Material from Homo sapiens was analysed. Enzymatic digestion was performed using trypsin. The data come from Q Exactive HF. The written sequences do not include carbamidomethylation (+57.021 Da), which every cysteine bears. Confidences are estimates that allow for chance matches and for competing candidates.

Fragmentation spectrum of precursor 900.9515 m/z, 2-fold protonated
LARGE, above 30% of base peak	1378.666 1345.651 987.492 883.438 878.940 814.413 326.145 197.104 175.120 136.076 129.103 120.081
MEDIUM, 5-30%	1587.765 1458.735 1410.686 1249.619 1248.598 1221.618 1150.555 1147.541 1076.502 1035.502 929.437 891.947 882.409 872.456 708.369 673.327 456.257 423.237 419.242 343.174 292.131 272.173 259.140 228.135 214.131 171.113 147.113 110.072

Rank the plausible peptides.
GRELPTAFDYVEFTR
Estimated probability: 99%

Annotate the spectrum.
| m/z | ion |
|---|---|
| 175.12 | y(1) |
| 423.24 | y(3) |
| 814.41 | y(6) |
| 929.44 | y(7) |
| 1076.50 | y(8) |
| 1147.54 | y(9) |
| 1248.60 | y(10) |
| 1345.65 | y(11) |
| 673.33 | y(11)²⁺ |
| 1458.74 | y(12) |
| 1587.77 | y(13) |
| 214.13 | b(2) |
| 343.17 | b(3) |
| 456.26 | b(4) |
| 872.46 | b(8) |
| 987.49 | b(9) |
| 1150.56 | b(10) |
| 1249.62 | b(11) |
| 1378.67 | b(12) |
| 259.14 | y(2)-NH3 |
| 197.10 | b(2)-NH3 |
| 326.15 | b(3)-NH3 |
| 708.37 | b(7)-NH3 |
| 891.95 | precursor-H2O²⁺ |
| 120.08 | imm. F |
| 136.08 | imm. Y |